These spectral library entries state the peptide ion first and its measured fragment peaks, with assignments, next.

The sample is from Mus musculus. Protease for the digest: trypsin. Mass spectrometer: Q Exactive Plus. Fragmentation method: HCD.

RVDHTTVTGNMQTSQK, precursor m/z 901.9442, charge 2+
129.102 14 y1-H2O
130.086 4 y1-NH3
131.801 3
138.054 3
142.418 3
147.113 17 y1
175.118 3
216.097 4 internal-SQ
239.150 5 b2-NH3
240.133 4
256.177 4 b2
257.161 14 y2-H2O
258.144 24 y2-NH3
275.171 13 y2
332.052 3
354.175 3 b3-NH3
362.204 30 y3
371.204 100 b3
463.249 37 y4
508.263 14 b4
541.274 5 b10²⁺
552.608 3
574.285 6 y5-NH3
591.313 4 y5
609.309 7 b5
670.827 3 b12²⁺
671.322 5 b12²⁺ isotope
692.347 4 b6-H2O
710.361 6 b6
712.351 4 b13-H2O²⁺
781.429 11 a7
781.580 3
809.426 27 b7
882.493 4
884.426 5
892.464 7 b8-H2O
893.431 36 y8
910.475 12 b8
967.505 6 b9
994.459 17 y9
1081.535 20 b10
1184.581 6 a11
1195.571 5 b11-NH3
1212.580 15 b11
1296.626 4
1312.658 4
1340.637 19 b12
1414.669 5 y13-H2O
1423.647 5 b13-H2O
1424.686 5 b13-NH3
1432.693 38 y13
1441.700 7 b13
1442.678 5
1510.705 6 b14-H2O
1512.743 5
1528.745 4 b14
1529.703 4 y14-H2O
1530.730 4
Match probability: 99%

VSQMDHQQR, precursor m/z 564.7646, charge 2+
84.045 26 Imm-Q-NH3
90.485 4
91.055 16
93.070 4
97.445 12
101.072 73 Imm-Q
105.065 19
107.050 7
110.072 10 Imm-H
112.087 4 Imm-R-NH3
117.070 16
133.065 5
143.085 4
145.065 18
152.070 4
159.113 27 a2
169.097 5 b2-H2O
171.078 4
173.060 6
175.119 34 y1
181.061 5
187.108 21 b2
198.087 4 internal-SQ-H2O
199.074 5
216.098 42 internal-SQ
226.081 4
266.123 5 internal-HQ
284.651 11 y4²⁺
289.160 6
297.157 25 b3-H2O
303.177 25 y2
315.167 5 b3
334.141 4
357.122 5
407.684 13 y6²⁺
431.236 39 y3
454.199 4
462.709 24 y7-H2O²⁺
463.203 66 y7-NH3²⁺
471.713 4 y7²⁺
475.222 5
480.198 5
488.705 28
496.200 4
497.711 6
506.225 13 y8-H2O²⁺
506.722 15 y8-NH3²⁺
512.199 6
515.231 82 y8²⁺
516.215 4
520.716 4
546.231 6
555.756 16 precursor-H2O²⁺
568.296 96 y4
634.469 5
654.280 12
683.323 72 y5
814.360 100 y6
826.340 6 b7
840.348 4
925.391 16 y7-NH3
942.418 25 y7
1012.433 5 y8-NH3
1029.446 22 y8
Match probability: 99%

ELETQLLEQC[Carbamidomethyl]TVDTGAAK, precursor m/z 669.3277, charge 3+
147.113 84 y1
155.118 14
169.134 19
171.077 16
173.129 21
175.119 44
180.102 86
185.092 19
197.129 55
199.180 13 internal-LL-CO
201.123 36 y2-NH3
212.103 18 internal-TQ-H2O
213.088 18
215.139 100 a2
217.082 50 internal-DT
218.150 18 y2
225.124 19 b2-H2O
226.155 14
227.175 15 internal-LL
230.113 42 internal-TQ
240.098 42 internal-EQ-H2O
241.082 13
243.134 60 b2
244.165 47
246.182 38
258.107 14 internal-EQ
261.126 23
265.120 23
283.146 15
293.114 15
341.144 16
371.194 18 internal-LEQ
372.173 18 b3
428.251 40
447.255 58 y5
455.215 36 b4-H2O
472.239 16 internal-LETQ
558.290 15
562.281 90 y6
565.258 17
583.271 18 b5-H2O
601.283 13 b5
637.251 18
661.360 72 y7
665.334 16
672.365 17
688.387 15
696.358 23 b6-H2O
713.424 18
714.375 16 b6
736.369 52
737.901 14
758.402 17
762.400 72 y8
825.431 19
860.485 15
861.494 22
883.432 49
922.435 65 y9
1033.468 40 y10-NH3
1050.489 16 y10
1076.581 69
1179.537 38 y11
1374.262 13
Match probability: 99%

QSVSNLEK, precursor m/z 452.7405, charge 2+
66.652 2
72.081 100 Imm-V
83.061 2
84.045 14 Imm-E-H2O
84.081 11 Imm-K-NH3
86.097 14 Imm-L/I
97.447 4
101.071 15 a1
102.055 16 Imm-E
126.055 6
129.102 17 y1-H2O
130.086 15 y1-NH3
136.075 27
143.118 15
147.113 30 y1
159.113 6 internal-SV-CO
170.092 7
171.076 10
171.113 4
173.056 4
175.071 2
175.119 2
185.055 2
187.108 5 internal-SV
188.103 5 a2
198.087 12 b2-H2O
199.071 7 b2-NH3
202.082 7 internal-SN
216.097 2 b2
235.144 7
240.134 4
243.132 2 internal-LE
252.133 10
258.145 14 y2-H2O
270.143 6
276.156 16 y2
280.131 4
297.155 2 b3-H2O
298.138 4 b3-NH3
315.166 6 b3
348.120 2
389.240 8 y3
434.725 2
443.735 19 precursor-H2O²⁺
445.718 2
481.202 2
486.256 2 y4-NH3
498.228 16 b5-H2O
503.280 11 y4
559.318 6
572.308 2 y5-H2O
573.289 4 y5-NH3
583.316 2
589.339 5
590.313 53 y5
611.311 13 b6-H2O
612.304 4 b6-NH3
689.382 16 y6
718.385 2
733.385 9
734.379 2
740.359 10 b7-H2O
776.413 7 y7
890.422 2
Match probability: 99%